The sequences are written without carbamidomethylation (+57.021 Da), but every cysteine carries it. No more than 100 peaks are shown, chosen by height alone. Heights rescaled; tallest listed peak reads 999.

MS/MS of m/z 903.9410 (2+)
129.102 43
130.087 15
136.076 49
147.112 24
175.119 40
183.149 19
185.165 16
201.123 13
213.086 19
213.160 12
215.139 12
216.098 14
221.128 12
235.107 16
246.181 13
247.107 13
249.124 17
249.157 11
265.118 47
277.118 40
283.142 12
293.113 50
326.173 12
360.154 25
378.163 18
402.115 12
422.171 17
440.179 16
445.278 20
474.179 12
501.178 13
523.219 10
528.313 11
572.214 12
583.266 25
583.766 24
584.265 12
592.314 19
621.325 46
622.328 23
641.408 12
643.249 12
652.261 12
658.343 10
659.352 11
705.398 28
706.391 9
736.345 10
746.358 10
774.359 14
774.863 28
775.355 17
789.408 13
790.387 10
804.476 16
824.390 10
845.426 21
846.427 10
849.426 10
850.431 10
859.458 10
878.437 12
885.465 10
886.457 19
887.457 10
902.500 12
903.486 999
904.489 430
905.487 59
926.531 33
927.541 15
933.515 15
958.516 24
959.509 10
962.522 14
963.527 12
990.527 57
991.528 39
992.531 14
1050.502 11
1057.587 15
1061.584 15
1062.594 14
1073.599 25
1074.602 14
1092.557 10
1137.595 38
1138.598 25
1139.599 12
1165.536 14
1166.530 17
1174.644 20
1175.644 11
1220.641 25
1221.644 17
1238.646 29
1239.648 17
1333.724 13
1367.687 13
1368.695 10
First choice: EYFETFGEVLM(ox)AQVK
Assignment confidence: 90%
Other contenders: none found
Modifications: oxidation on M11 | Monoisotopic mass: 1805.8546 Da | Mass error: +7.1 ppm | Intensity explained: 26% | Bonds covered: 11 of 14 | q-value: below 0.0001
Ions assigned: 129.10 y1-H2O, 130.09 y1-NH3, 136.08 Y immonium, 147.11 y1, 246.18 y2, 265.12 a2, 293.11 b2, 360.15 int(FET-H2O), 378.16 int(FET), 422.17 b3-H2O, 440.18 b3, 445.28 y4, 528.31 y5-CH4SO, 592.31 y5, 652.26 b5-H2O, 705.40 y6, 926.53 y9-CH4SO, 927.54 y9-CH4SO 13C, 933.52 y8, 990.53 y9, 991.53 y9 13C, 992.53 y9 13C2, 1073.60 y10-CH4SO, 1074.60 y10-CH4SO 13C, 1137.60 y10, 1138.60 y10 13C, 1139.60 y10 13C2, 1174.64 y11-CH4SO, 1175.64 y11-CH4SO 13C, 1220.64 y11-H2O, 1221.64 y11-H2O 13C, 1238.65 y11, 1239.65 y11 13C, 1367.69 y12, 1368.70 y12 13C

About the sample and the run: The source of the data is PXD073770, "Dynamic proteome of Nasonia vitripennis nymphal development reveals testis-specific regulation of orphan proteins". The sample comes from Nasonia vitripennis. Digestion was done with trypsin. Acquisition instrument: Q Exactive HF.